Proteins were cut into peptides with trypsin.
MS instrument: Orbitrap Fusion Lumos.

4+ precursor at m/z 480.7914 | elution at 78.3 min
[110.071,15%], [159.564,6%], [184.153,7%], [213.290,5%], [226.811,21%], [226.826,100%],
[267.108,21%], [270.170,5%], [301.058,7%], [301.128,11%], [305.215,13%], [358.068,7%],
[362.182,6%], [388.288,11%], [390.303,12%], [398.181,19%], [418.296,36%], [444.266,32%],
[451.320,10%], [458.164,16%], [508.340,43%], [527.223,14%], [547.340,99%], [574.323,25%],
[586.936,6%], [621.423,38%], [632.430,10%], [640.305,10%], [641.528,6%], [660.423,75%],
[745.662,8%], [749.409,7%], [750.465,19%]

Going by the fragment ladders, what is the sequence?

The precursor, m/z 480.7914 with charge state 4+, has neutral mass 1919.136 Da.

From the C-terminus, the y series, with water plus one proton (19.018) as its origin:
y1 451.320: +432.302 = K(+304.21)
y2 508.340: +57.020 = G
y3 621.423: +113.083 = L/I
y4 750.465: +129.042 = E
From: last y ion; to: whole peptide (MH+); difference: 1169.68 = unidentified residues

b-ion series, N-terminus onward, starting at 1.007 (a proton):
b1 418.296: +417.289 = L/I with the terminal +304.21
b2 547.340: +129.044 = E
b3 660.423: +113.083 = L/I

Joining the ladders at b 660.423 and y 750.465: 510.26 = unidentified residues

Sequence with mass gaps: (tmtpro)-LEL[510.26 Da]ELGK(tmtpro). L stands for leucine or isoleucine, which have the same mass.

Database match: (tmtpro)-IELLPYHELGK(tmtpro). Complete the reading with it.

LPYH weighs 510.259, for the gap of 510.26.
The whole peptide comes to 1919.138 Da, against 1919.136 measured.

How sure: firm, 99%
Matched peaks: 547.340 [b2], 660.423 [b3], 508.340 [y2], 621.423 [y3], 418.296 [b1], 444.266 [y5^2+], 574.323 [y7^2+], 267.108 [int(HE)], 398.181 [int(PYH)], 750.465 [y4], 110.071 [immonium H], 527.223 [int(PYHE)], 305.215 [intact tag], 390.303 [a1], 301.128 [int(YH)], 640.305 [int(PYHEL)], 451.320 [y1], 632.430 [a3]